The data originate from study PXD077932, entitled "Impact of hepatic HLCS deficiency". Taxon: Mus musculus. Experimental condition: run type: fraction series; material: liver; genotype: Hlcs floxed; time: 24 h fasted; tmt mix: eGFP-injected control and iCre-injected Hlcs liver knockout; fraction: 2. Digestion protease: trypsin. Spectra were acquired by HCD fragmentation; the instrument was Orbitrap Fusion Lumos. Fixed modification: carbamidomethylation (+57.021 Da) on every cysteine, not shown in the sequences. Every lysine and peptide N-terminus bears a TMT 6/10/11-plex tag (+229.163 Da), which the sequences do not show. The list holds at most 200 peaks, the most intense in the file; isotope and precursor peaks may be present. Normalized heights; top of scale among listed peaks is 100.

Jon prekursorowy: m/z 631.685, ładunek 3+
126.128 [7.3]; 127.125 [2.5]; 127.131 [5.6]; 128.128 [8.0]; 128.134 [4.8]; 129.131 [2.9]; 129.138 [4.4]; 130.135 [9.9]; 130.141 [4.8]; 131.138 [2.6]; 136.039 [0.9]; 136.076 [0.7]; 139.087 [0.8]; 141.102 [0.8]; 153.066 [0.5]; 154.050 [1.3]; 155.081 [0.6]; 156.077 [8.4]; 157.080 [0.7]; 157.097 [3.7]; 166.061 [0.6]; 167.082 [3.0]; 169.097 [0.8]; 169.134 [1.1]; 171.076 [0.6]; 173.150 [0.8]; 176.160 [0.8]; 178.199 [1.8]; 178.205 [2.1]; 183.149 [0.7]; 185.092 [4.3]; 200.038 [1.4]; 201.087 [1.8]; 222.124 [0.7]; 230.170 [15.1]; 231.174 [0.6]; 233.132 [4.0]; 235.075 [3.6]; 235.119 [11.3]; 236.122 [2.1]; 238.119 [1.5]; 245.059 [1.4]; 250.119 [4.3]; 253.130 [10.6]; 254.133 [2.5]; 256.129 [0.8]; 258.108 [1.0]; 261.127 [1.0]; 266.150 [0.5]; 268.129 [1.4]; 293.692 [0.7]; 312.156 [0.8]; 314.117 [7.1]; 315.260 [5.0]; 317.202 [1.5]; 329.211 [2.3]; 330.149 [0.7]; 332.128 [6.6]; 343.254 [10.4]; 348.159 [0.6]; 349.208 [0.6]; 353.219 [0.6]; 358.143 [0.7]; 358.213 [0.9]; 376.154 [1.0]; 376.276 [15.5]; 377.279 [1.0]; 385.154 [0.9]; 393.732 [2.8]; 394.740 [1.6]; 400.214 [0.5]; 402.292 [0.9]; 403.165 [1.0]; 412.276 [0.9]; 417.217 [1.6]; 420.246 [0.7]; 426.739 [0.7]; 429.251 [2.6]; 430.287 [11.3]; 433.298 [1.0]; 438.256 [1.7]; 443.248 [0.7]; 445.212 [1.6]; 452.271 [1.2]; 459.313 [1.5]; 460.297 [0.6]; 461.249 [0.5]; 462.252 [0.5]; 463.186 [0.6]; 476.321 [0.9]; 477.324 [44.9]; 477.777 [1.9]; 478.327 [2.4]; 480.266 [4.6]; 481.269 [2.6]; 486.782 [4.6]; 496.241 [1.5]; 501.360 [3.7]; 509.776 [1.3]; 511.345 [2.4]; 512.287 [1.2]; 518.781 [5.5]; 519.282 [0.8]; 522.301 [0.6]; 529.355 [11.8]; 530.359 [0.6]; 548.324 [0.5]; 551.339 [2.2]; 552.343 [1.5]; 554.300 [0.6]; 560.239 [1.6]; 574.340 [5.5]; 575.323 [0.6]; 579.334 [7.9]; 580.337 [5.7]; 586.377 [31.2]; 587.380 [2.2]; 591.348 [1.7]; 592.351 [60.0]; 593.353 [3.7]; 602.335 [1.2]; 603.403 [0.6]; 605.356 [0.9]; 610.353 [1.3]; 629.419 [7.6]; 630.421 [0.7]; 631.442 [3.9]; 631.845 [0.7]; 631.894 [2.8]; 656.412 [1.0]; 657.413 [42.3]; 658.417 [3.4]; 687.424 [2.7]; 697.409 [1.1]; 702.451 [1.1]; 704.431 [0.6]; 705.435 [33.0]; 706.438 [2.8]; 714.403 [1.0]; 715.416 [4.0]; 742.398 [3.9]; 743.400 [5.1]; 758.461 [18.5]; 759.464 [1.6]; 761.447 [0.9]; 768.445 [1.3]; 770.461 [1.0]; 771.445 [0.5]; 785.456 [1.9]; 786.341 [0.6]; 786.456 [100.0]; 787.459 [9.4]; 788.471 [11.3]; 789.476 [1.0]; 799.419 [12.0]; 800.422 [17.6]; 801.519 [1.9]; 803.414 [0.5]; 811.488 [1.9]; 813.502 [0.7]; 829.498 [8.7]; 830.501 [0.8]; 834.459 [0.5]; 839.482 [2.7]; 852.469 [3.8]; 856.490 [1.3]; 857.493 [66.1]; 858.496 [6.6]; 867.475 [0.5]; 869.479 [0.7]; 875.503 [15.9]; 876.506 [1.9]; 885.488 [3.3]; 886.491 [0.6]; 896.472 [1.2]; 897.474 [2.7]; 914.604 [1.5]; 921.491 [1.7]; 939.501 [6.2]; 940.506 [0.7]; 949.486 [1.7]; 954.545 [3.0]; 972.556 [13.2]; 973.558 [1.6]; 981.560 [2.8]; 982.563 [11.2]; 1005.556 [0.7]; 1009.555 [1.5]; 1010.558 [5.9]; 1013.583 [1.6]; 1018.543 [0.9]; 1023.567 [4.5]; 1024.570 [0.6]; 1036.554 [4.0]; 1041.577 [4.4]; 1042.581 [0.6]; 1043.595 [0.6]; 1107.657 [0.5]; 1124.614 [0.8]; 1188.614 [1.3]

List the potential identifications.
ISVGAEAPSM[Oxidation]IDTK (0.99)

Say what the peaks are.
[(126.128, "reporter"), (127.125, "reporter"), (127.131, "reporter"), (128.128, "reporter"), (128.134, "reporter"), (129.131, "reporter"), (129.138, "reporter"), (130.135, "reporter"), (130.141, "reporter"), (131.138, "reporter"), (141.102, "int AP-28"), (157.097, "int VG"), (167.082, "int PS-18"), (169.097, "int AP"), (185.092, "int PS"), (201.087, "int AE"), (230.170, "cleaved tag"), (231.174, "cleaved tag 13C"), (233.132, "int M[Oxidation]I-28"), (235.075, "int SM[Oxidation]"), (238.119, "int APS-18"), (256.129, "int APS"), (258.108, "int GAE"), (261.127, "int M[Oxidation]I"), (314.117, "int PSM[Oxidation]-18"), (315.260, "a1"), (330.149, "int SM[Oxidation]I-18"), (332.128, "int PSM[Oxidation]"), (343.254, "b1"), (348.159, "int SM[Oxidation]I"), (353.219, "y4^2"), (376.154, "int M[Oxidation]ID"), (376.276, "y1"), (377.279, "y1 13C"), (394.740, "y5-64^2"), (402.292, "a2"), (403.165, "int APSM[Oxidation]"), (412.276, "b2-18"), (426.739, "y5^2"), (430.287, "b2"), (445.212, "int PSM[Oxidation]I"), (459.313, "y2-18"), (460.297, "y2-17"), (461.249, "y6-18^2"), (463.186, "int SM[Oxidation]ID"), (477.324, "y2"), (478.327, "y2 13C"), (486.782, "y7-64^2"), (501.360, "a3"), (509.776, "y7-18^2"), (511.345, "b3-18"), (518.781, "y7^2"), (519.282, "y7^2 13C"), (522.301, "y8-64^2"), (529.355, "b3"), (530.359, "b3 13C"), (554.300, "y8^2"), (560.239, "int PSM[Oxidation]ID"), (574.340, "y3-18"), (575.323, "y3-17"), (586.377, "b4"), (587.380, "b4 13C"), (592.351, "y3"), (593.353, "y3 13C"), (610.353, "precursor-64^3"), (629.419, "a5"), (630.421, "a5 13C"), (657.413, "b5"), (658.417, "b5 13C"), (687.424, "y4-18"), (705.435, "y4"), (706.438, "y4 13C"), (758.461, "a6"), (759.464, "a6 13C"), (768.445, "b6-18"), (786.456, "b6"), (787.459, "b6 13C"), (788.471, "y5-64"), (789.476, "y5-64 13C"), (829.498, "a7"), (830.501, "a7 13C"), (834.459, "y5-18"), (839.482, "b7-18"), (852.469, "y5"), (857.493, "b7"), (858.496, "b7 13C"), (875.503, "y6-64"), (876.506, "y6-64 13C"), (921.491, "y6-18"), (939.501, "y6"), (940.506, "y6 13C"), (954.545, "b8"), (972.556, "y7-64"), (973.558, "y7-64 13C"), (1013.583, "a9"), (1018.543, "y7-18"), (1023.567, "b9-18"), (1024.570, "b9-18 13C"), (1036.554, "y7"), (1041.577, "b9"), (1042.581, "b9 13C"), (1043.595, "y8-64"), (1124.614, "b10-64"), (1188.614, "b10")]